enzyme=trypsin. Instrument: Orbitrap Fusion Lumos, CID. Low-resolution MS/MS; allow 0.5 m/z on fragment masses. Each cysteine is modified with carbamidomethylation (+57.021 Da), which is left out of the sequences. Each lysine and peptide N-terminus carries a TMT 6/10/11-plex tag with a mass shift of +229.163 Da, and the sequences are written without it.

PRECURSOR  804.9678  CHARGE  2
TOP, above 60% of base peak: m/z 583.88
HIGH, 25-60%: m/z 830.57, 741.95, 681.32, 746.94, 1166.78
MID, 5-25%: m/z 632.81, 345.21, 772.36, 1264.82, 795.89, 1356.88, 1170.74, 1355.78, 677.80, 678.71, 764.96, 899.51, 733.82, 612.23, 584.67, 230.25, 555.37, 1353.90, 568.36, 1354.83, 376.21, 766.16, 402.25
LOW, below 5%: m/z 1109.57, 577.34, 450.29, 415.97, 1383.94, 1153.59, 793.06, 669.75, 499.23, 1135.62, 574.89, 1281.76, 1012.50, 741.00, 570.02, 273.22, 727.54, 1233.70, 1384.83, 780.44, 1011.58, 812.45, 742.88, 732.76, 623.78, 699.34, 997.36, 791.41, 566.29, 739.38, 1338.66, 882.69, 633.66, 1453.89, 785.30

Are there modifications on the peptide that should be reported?
The answer is yes: phosphorylation on S5.

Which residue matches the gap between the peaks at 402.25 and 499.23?
A gap of 96.98 fits proline (P), residue mass 97.05.

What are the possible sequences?
1) DGPIS(ph)PKK, probability 99%

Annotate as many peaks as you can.
345.21  b1+
376.21  y1+
402.25  b2+
450.29  y4-H3PO4++
499.23  b3+
555.37  y6-H3PO4++
568.36  b7-H3PO4++
583.88  y7-H3PO4++
612.23  b4+
632.81  y7++
681.32  b5-H3PO4+
795.89  parent-H2O++
830.57  y3+
899.51  y4-H3PO4+
1109.57  y6-H3PO4+
1135.62  b7-H3PO4+
1166.78  y7-H3PO4+
1233.70  b7+
1264.82  y7+

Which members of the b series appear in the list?
b1, b2, b3, b4 and b7.

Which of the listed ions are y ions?
y1, y3 and y7.